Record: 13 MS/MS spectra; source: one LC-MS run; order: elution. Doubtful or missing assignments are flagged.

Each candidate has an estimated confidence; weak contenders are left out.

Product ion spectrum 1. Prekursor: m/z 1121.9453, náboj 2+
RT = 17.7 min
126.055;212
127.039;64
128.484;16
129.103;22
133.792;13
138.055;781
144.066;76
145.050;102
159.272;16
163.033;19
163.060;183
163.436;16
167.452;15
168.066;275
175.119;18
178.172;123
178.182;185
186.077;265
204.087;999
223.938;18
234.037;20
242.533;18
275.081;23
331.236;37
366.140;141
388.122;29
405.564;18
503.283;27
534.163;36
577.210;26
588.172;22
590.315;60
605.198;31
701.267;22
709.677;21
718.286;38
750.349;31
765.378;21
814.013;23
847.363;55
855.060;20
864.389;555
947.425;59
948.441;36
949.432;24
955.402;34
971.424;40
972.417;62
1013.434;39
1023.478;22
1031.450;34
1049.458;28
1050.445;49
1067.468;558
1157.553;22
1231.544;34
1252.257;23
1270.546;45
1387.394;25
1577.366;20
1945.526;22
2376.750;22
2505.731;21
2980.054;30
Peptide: NC(+57.02)SGDALK plus an N-glycan near 1378 Da; its composition is open, 90%
Identified fragments: y1-H2O = 129.103; HexNAc fragment oxonium = 138.055; HexNAc fragment oxonium = 144.066; HexNAc-2H2O oxonium = 168.066; HexNAc-H2O oxonium = 186.077; HexNAc oxonium = 204.087; b2 = 275.081; y3 = 331.236; HexHexNAc oxonium = 366.140; y5 = 503.283; b5 = 534.163; b6-NH3 = 588.172; y6 = 590.315; b6 = 605.198; b7-NH3 = 701.267; b7 = 718.286; y7 = 750.349; Y0 = 864.389; Y1 = 1067.468; Y2 = 1270.546

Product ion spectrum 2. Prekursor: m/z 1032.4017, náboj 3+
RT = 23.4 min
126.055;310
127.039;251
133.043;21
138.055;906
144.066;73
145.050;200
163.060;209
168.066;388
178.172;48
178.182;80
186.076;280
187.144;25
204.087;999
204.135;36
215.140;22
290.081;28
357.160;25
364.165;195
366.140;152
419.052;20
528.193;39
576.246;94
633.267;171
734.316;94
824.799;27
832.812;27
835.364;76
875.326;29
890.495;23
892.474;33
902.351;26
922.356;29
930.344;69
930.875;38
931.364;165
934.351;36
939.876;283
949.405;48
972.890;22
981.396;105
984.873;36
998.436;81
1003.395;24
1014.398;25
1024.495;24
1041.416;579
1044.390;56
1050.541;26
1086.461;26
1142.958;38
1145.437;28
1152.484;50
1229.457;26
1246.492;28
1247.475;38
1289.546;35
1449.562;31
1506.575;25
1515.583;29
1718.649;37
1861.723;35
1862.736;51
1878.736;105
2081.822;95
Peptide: LTC(+57.02)EC(+57.02)EHNTTGPDC(+57.02)GK plus an N-glycan near 1216 Da; its composition is open, 90%
Identified fragments: imm(C(cam)) = 133.043; HexNAc fragment oxonium = 138.055; HexNAc fragment oxonium = 144.066; HexNAc-2H2O oxonium = 168.066; HexNAc-H2O oxonium = 186.076; a2 = 187.144; HexNAc oxonium = 204.087; y2 = 204.135; b2 = 215.140; int(C(+57.02)E) = 290.081; b3-H2O = 357.160; y3 = 364.165; HexHexNAc oxonium = 366.140; Hex2HexNAc oxonium = 528.193; y5 = 576.246; y6 = 633.267; y7 = 734.316; y14++ = 832.812; y8 = 835.364; a7 = 902.351; b7 = 930.344; Y0++ = 939.876; y9 = 949.405; Y1++ = 1041.416; b8 = 1044.390; y10 = 1086.461; Y2++ = 1142.958; b9 = 1145.437; b10-NH3 = 1229.457; b10 = 1246.492; b13 = 1515.583; Y0 = 1878.736; Y1 = 2081.822

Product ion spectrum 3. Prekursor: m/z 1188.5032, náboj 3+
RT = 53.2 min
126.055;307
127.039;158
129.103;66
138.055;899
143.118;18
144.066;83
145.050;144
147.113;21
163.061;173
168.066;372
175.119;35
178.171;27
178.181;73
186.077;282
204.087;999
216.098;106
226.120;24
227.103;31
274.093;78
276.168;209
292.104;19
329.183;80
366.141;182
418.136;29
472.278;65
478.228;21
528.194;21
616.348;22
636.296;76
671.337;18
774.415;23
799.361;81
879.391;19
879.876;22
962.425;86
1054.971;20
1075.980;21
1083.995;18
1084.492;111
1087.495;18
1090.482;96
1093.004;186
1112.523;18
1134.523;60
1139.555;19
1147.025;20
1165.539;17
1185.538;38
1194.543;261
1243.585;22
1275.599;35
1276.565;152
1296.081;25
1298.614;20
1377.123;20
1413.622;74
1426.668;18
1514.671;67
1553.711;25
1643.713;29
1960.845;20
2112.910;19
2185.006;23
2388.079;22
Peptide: SQLVNETHWQYYGTSDTR carrying about 1379 Da of N-glycan of unsettled composition, 90%
Identified fragments: HexNAc fragment oxonium = 138.055; HexNAc fragment oxonium = 144.066; HexNAc-2H2O oxonium = 168.066; y1 = 175.119; HexNAc-H2O oxonium = 186.077; HexNAc oxonium = 204.087; b2 = 216.098; y2 = 276.168; b3 = 329.183; HexHexNAc oxonium = 366.141; y4 = 478.228; Hex2HexNAc oxonium = 528.194; y6 = 636.296; b6 = 671.337; y7 = 799.361; y8 = 962.425; y9 = 1090.482; Y0++ = 1093.004; Y1++ = 1194.543; y10 = 1276.565; Y2++ = 1296.081; Y3++ = 1377.123; y11 = 1413.622; y12 = 1514.671; y13 = 1643.713; Y0 = 2185.006; Y1 = 2388.079

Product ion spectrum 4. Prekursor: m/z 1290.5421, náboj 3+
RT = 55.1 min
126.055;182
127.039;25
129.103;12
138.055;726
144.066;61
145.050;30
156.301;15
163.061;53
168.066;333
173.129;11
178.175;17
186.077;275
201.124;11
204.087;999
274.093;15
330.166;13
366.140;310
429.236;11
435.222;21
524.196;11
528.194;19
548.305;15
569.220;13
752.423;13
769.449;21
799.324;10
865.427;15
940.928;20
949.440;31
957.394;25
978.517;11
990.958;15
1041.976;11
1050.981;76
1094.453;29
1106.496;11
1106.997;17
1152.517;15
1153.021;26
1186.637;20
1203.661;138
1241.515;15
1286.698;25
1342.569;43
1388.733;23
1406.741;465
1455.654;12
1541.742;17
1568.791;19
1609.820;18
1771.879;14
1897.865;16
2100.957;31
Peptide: GNGTLITFHSAFQC(+57.02)C(+57.02)GK with an N-glycan of about 1972 Da, composition not settled, 90%
Identified fragments: y1-H2O = 129.103; HexNAc fragment oxonium = 138.055; HexNAc fragment oxonium = 144.066; HexNAc-2H2O oxonium = 168.066; HexNAc-H2O oxonium = 186.077; HexNAc oxonium = 204.087; HexHexNAc oxonium = 366.140; y4 = 524.196; Hex2HexNAc oxonium = 528.194; y6 = 799.324; Y0++ = 949.440; y8 = 957.394; Y1++ = 1050.981; y9 = 1094.453; Y2++ = 1152.517; Y2++ 13C = 1153.021; y10 = 1241.515; y11 = 1342.569; y12 = 1455.654; Y0 = 1897.865; Y1 = 2100.957

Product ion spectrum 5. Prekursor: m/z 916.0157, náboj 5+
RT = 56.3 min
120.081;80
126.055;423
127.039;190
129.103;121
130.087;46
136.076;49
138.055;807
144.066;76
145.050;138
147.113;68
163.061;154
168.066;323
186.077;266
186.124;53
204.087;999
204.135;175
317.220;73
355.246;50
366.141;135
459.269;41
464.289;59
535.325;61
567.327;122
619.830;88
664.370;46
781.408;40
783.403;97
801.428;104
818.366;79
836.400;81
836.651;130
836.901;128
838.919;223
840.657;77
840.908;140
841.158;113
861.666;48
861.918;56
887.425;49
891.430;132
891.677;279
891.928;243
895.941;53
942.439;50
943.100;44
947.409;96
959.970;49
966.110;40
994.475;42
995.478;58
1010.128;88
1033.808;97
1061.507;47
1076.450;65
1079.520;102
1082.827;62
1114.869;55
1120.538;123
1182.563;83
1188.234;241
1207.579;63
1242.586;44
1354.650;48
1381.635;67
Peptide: VVRPDSELGERPPEDNQSFQYDHEAFLGK, glycosylated (about 1216 Da of glycan, composition uncertain), 90%
Identified fragments: imm(F) = 120.081; y1-H2O = 129.103; y1-NH3 = 130.087; imm(Y) = 136.076; HexNAc fragment oxonium = 138.055; HexNAc fragment oxonium = 144.066; y1 = 147.113; HexNAc-2H2O oxonium = 168.066; HexNAc-H2O oxonium = 186.077; y2-H2O = 186.124; HexNAc oxonium = 204.087; y2 = 204.135; y3 = 317.220; b3 = 355.246; HexHexNAc oxonium = 366.141; y4 = 464.289; y5 = 535.325; b5 = 567.327; b11++ = 619.830; y6 = 664.370; b14++ = 781.408; b7 = 783.403; y7 = 801.428; b15++ = 838.919; Y0++++ = 840.657; Y0++++ 13C = 840.908; Y0++++ 13C2 = 841.158; b16-NH3++ = 887.425; Y1++++ = 891.430; Y1++++ 13C = 891.677; Y1++++ 13C2 = 891.928; b16++ = 895.941; b24+++ = 942.439; b17++ = 959.970; b25+++ = 966.110; b18-H2O++ = 994.475; y9-H2O = 1061.507; y9 = 1079.520; Y0+++ = 1120.538; Y1+++ = 1188.234; y10 = 1207.579; y11 = 1354.650

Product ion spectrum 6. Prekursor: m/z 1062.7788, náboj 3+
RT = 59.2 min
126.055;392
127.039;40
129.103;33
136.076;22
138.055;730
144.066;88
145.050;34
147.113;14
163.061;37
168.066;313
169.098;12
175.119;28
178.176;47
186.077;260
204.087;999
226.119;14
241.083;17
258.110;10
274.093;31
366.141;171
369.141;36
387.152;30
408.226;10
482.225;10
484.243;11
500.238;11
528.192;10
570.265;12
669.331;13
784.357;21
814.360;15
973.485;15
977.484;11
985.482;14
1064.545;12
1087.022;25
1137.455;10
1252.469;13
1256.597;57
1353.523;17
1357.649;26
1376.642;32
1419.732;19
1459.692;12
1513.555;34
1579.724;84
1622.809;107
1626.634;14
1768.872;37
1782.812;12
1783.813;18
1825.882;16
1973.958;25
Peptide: TNYTIDVYEMK with an N-glycan of about 1810 Da, composition not settled, 90%
Identified fragments: y1-H2O = 129.103; imm(Y) = 136.076; HexNAc fragment oxonium = 138.055; HexNAc fragment oxonium = 144.066; y1 = 147.113; HexNAc-2H2O oxonium = 168.066; HexNAc-H2O oxonium = 186.077; HexNAc oxonium = 204.087; HexHexNAc oxonium = 366.141; Hex2HexNAc oxonium = 528.192; y4 = 570.265; y5 = 669.331; y6 = 784.357; Y0 = 1376.642; Y1 = 1579.724; Y2 = 1782.812; Y2 13C = 1783.813

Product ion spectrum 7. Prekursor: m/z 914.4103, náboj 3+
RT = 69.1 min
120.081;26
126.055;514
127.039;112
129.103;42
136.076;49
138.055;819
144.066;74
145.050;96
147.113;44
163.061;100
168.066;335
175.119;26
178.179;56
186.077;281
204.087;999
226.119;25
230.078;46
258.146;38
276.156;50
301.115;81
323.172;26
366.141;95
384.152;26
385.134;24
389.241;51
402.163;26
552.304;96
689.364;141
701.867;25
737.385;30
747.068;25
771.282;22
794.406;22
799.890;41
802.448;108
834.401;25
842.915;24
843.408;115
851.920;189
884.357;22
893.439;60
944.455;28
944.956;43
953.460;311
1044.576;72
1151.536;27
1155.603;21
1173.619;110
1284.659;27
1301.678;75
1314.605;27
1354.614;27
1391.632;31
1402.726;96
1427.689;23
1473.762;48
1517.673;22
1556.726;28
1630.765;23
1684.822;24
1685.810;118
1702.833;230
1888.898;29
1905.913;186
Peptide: DNATQEEILHYLEK plus an N-glycan near 1038 Da; its composition is open, 90%
Identified fragments: y1-H2O = 129.103; imm(Y) = 136.076; HexNAc fragment oxonium = 138.055; HexNAc fragment oxonium = 144.066; y1 = 147.113; HexNAc-2H2O oxonium = 168.066; HexNAc-H2O oxonium = 186.077; HexNAc oxonium = 204.087; b2 = 230.078; y2-H2O = 258.146; y2 = 276.156; b3 = 301.115; HexHexNAc oxonium = 366.141; b4-H2O = 384.152; b4-NH3 = 385.134; y3 = 389.241; b4 = 402.163; y4 = 552.304; y5 = 689.364; y11++ = 701.867; y12++ = 737.385; b7-NH3 = 771.282; y13++ = 794.406; y6 = 802.448; Y0++ = 851.920; b8-NH3 = 884.357; Y1++ = 953.460; y8 = 1044.576; b10 = 1151.536; y9-H2O = 1155.603; y9 = 1173.619; y10-NH3 = 1284.659; y10 = 1301.678; b11 = 1314.605; y11 = 1402.726; b12 = 1427.689; y12 = 1473.762; b13 = 1556.726; Y0 = 1702.833; Y1 = 1905.913

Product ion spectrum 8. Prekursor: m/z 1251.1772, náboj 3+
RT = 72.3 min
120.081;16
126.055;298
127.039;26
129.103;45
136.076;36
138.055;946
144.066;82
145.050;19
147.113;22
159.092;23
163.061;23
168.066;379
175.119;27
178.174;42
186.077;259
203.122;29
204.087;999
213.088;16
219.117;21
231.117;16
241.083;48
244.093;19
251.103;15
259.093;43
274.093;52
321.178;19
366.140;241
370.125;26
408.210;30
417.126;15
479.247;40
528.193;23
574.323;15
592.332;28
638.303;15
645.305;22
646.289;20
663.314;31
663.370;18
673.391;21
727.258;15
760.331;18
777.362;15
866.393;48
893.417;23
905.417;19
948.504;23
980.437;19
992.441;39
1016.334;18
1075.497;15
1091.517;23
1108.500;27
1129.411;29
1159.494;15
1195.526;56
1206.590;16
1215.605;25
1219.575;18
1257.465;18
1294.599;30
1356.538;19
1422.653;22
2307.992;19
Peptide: unknown

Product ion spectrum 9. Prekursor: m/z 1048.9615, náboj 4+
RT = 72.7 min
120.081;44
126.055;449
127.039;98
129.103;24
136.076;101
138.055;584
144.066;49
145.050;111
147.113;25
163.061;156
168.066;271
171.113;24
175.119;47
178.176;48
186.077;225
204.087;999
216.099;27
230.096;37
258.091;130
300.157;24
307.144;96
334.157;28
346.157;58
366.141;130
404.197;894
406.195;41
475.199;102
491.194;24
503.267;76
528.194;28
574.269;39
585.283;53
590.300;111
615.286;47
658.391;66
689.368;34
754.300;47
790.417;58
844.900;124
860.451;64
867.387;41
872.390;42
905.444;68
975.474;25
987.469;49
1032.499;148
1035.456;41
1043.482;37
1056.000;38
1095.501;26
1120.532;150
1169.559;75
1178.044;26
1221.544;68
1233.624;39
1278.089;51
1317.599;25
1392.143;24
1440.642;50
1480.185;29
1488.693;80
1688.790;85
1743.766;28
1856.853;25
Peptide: no peptide assigned

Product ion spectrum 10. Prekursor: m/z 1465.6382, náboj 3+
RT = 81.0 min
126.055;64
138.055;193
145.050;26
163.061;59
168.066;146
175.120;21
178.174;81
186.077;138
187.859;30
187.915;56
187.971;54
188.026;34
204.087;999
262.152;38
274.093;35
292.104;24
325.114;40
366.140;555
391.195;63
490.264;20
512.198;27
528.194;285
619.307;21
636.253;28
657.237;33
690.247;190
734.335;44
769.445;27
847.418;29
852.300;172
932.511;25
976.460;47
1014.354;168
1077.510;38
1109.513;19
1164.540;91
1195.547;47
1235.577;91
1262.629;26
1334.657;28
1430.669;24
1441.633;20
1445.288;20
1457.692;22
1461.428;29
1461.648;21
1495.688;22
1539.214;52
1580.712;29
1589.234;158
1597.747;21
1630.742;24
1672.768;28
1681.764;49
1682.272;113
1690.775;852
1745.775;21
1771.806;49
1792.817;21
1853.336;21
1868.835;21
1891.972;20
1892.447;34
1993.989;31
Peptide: LVIQSLDYSDQGNYSC(+57.02)VASTELDEVESR carrying about 1216 Da of N-glycan of unsettled composition, taking the precursor as the M+1 isotope peak, 90%
Identified fragments: HexNAc fragment oxonium = 138.055; HexNAc-2H2O oxonium = 168.066; y1 = 175.120; HexNAc-H2O oxonium = 186.077; HexNAc oxonium = 204.087; y2 = 262.152; HexHexNAc oxonium = 366.140; y3 = 391.195; y4 = 490.264; Hex2HexNAc oxonium = 528.194; y5 = 619.307; y6 = 734.335; b7 = 769.445; y7 = 847.418; b8 = 932.511; y8 = 976.460; y9 = 1077.510; y10 = 1164.540; y11 = 1235.577; b11 = 1262.629; y12 = 1334.657; Y0++ = 1589.234; Y1++ = 1690.775

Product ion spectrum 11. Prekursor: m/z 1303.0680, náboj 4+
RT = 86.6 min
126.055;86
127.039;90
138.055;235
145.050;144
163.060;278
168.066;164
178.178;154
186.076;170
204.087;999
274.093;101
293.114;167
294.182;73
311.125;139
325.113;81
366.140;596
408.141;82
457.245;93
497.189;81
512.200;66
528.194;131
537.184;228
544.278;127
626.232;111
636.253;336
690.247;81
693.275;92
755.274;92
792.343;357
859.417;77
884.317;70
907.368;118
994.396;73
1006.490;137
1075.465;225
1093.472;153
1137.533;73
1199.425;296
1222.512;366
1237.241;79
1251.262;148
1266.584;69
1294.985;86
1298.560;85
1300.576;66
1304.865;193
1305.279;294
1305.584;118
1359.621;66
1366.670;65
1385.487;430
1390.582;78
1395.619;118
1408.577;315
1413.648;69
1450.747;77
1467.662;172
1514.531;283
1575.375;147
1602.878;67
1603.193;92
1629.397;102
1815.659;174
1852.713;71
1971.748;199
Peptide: unknown

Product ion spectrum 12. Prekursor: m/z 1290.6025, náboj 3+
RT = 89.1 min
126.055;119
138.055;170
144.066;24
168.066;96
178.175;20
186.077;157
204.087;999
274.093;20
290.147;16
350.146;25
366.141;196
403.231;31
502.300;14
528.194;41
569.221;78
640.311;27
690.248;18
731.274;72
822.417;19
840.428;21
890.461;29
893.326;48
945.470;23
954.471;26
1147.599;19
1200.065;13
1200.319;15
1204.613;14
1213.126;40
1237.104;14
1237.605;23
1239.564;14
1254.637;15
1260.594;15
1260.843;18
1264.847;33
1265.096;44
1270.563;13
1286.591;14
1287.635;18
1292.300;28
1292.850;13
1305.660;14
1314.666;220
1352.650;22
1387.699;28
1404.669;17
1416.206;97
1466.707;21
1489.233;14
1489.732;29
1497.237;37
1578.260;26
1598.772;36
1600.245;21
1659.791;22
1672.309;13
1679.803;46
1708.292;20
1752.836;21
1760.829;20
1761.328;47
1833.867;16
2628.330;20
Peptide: DPAGWLSINPINGTVDTTAVLDR, glycosylated (about 1445 Da of glycan, composition uncertain), 90%
Identified fragments: HexNAc fragment oxonium = 138.055; HexNAc fragment oxonium = 144.066; HexNAc-2H2O oxonium = 168.066; HexNAc-H2O oxonium = 186.077; HexNAc oxonium = 204.087; y2 = 290.147; HexHexNAc oxonium = 366.141; y3 = 403.231; y4 = 502.300; Hex2HexNAc oxonium = 528.194; b6 = 640.311; b8-H2O = 822.417; b8 = 840.428; y8 = 890.461; b9 = 954.471; y11 = 1147.599; Y0++ = 1213.126; Y1++ = 1314.666; Y1+Fuc++ = 1387.699; Y2++ = 1416.206; Y2+Fuc++ = 1489.233; Y2+Fuc++ 13C = 1489.732; Y3++ = 1497.237; Y4++ = 1578.260; Y1 = 2628.330

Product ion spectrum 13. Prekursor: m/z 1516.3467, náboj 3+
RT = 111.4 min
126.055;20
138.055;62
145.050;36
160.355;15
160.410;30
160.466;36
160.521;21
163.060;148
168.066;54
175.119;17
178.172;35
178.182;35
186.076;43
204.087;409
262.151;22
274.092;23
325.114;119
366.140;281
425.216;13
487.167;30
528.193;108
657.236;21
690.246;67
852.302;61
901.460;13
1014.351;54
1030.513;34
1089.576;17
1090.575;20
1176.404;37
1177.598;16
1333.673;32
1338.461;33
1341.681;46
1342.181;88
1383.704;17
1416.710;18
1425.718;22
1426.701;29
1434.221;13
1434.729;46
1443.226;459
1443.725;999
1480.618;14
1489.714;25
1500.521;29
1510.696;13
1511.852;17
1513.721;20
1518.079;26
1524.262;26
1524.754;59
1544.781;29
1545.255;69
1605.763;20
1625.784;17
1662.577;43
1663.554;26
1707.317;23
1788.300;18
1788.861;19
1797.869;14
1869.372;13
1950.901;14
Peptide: none found

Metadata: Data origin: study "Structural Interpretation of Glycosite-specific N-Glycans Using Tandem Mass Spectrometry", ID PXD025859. Experimental condition: organism: Mus musculus; material: brain; treatment: untreated; extract: MAX glycopeptide enrichment. Digestion protease: trypsin. The spectra come from Orbitrap Fusion Lumos, and fragmentation was by HCD.